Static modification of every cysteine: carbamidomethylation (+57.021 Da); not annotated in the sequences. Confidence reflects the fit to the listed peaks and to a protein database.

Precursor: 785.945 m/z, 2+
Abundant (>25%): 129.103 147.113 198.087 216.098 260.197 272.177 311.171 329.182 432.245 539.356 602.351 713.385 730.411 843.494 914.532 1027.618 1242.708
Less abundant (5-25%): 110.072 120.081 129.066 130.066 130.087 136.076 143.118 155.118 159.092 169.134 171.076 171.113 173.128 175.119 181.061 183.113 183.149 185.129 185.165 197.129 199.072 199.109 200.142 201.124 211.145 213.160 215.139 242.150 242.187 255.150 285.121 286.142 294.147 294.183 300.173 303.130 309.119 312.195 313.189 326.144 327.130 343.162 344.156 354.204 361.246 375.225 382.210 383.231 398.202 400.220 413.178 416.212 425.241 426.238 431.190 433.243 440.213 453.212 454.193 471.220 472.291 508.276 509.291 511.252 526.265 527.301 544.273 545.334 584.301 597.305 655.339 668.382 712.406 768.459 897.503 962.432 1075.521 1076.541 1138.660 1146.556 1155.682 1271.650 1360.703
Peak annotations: {"y1": 147.113, "y2": 260.197, "y3": 375.225, "y4": 432.245, "y5": 545.334, "y6": 602.351, "y7": 730.411, "y8": 843.494, "y9": 914.532, "y10": 1027.618, "y11": 1155.682, "y12": 1242.708, "b2": 201.124, "b3": 329.182, "b4": 416.212, "b5": 544.273, "y1-H2O": 129.103, "y1-NH3": 130.087, "y2-H2O": 242.187, "y7-H2O": 712.406, "y7-NH3": 713.385, "y9-NH3": 897.503, "b2-H2O": 183.113, "b3-H2O": 311.171, "b4-H2O": 398.202, "b5-H2O": 526.265, "a2": 173.128, "int. GL-CO": 143.118, "int. GL": 171.113, "int. LA": 185.129, "int. SQ-H2O": 198.087, "int. SQ": 216.098, "int. QL": 242.150, "int. SQS-H2O": 285.121, "int. LGD": 286.142, "int. SQS": 303.130, "int. QLA": 313.189, "int. QSQ-H2O": 326.144, "int. GLGD": 343.162, "int. QSQ": 344.156, "int. SQLA": 400.220, "int. SQSQ": 431.190}
Candidate: LSQSQLALQGLGDLK - confident, 99%
Modifications: none
Share of listed intensity explained: 62%
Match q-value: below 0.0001
Neutral mass: 1569.875 Da
Residues whose order the peaks leave open: L1-S2

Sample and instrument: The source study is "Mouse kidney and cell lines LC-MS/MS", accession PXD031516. Source organism: Mus musculus. Digestion was done with trypsin. Ions fragmented via HCD.